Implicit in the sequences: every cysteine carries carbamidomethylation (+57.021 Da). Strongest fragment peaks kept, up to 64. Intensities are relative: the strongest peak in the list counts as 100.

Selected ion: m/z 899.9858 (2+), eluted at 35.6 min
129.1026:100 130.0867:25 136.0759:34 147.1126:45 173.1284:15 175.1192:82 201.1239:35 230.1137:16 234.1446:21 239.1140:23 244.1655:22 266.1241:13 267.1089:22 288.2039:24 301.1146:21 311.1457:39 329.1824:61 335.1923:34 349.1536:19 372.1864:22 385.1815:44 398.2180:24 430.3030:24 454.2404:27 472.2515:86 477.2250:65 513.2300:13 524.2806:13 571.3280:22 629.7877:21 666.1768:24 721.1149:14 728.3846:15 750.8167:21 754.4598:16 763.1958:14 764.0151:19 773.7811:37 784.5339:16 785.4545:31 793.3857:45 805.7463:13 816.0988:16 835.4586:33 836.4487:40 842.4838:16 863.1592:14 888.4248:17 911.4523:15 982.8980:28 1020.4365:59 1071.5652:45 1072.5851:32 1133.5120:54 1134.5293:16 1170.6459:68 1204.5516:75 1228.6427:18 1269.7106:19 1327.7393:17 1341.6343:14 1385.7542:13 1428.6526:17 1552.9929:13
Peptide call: KTANDVVTQTGIVHTSK, probability 0.99
Modified residues: none | Molecular formula: C76H131N23O27 | Calculated mass: 1797.9585 Da | Precursor error: -0.8 ppm | Intensity explained: 34% | Cleavages seen: 9 of 16 | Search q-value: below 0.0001 | Precursor neutral mass: 1797.957 Da
Peak identities:
m/z 129.1026: y1-H2O
m/z 130.0867: y1-NH3
m/z 147.1126: y1
m/z 234.1446: y2
m/z 301.1146: int(AND)
m/z 329.1824: int(VTQ)
m/z 335.1923: y3
m/z 454.2404: y4-H2O
m/z 472.2515: y4
m/z 513.2300: b5-NH3
m/z 571.3280: y5
m/z 728.3846: b7
m/z 842.4838: y8
m/z 1071.5652: y10
m/z 1170.6459: y11
m/z 1228.6427: b12
m/z 1269.7106: y12
m/z 1327.7393: b13

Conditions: The sample analysed here came from Schistosoma mansoni. Conditions of this sample: material: male head; time: adult, 45 days after mouse infection; sex: male. enzyme=trypsin.